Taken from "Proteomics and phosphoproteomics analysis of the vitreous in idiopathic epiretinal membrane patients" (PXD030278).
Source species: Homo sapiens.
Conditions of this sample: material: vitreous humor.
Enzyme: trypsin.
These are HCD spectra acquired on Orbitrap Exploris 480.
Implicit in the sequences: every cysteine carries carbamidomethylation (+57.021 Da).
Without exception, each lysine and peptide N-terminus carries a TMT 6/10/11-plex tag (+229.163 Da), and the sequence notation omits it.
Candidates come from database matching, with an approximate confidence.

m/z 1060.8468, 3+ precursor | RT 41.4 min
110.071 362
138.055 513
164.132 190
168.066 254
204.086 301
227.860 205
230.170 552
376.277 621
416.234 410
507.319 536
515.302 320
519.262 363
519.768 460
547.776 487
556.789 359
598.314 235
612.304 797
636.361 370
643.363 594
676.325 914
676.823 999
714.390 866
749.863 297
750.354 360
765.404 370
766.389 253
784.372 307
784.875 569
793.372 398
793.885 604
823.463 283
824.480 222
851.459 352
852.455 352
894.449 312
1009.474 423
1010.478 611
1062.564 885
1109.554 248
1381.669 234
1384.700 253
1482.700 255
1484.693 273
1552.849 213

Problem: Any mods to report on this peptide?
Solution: None.

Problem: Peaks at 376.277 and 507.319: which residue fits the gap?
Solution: The gap amounts to 131.042; the matching residue is methionine (M) at residue mass 131.040.

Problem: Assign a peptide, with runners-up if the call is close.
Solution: ADVQAHGEGQEFSITCLVDEEEMK (0.99)

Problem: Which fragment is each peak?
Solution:
| m/z | ion |
|---|---|
| 110.071 | imm H |
| 230.170 | whole tag |
| 376.277 | y(1) |
| 416.234 | b(2) |
| 507.319 | y(2) |
| 515.302 | b(3) |
| 519.262 | b(8)^2 |
| 519.768 | b(8)^2 iso1 |
| 547.776 | b(9)^2 |
| 636.361 | y(3) |
| 643.363 | b(4) |
| 676.325 | b(11)^2 |
| 676.823 | b(11)^2 iso1 |
| 714.390 | b(5) |
| 749.863 | b(12)^2 |
| 765.404 | y(4) |
| 784.372 | b(13)-18^2 |
| 784.875 | b(13)-17^2 |
| 793.372 | b(13)^2 |
| 823.463 | a(6) |
| 851.459 | b(6) |
| 852.455 | b(6) iso1 |
| 894.449 | y(5) |
| 1009.474 | y(6) |
| 1381.669 | y(9) |
| 1482.700 | y(10) |

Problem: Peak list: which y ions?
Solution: y1, y2, y3, y4, y5, y6, y9 and y10.

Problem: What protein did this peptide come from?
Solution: Inter-alpha-trypsin inhibitor heavy chain H1 (ITIH1, P19827), residues 525 to 548.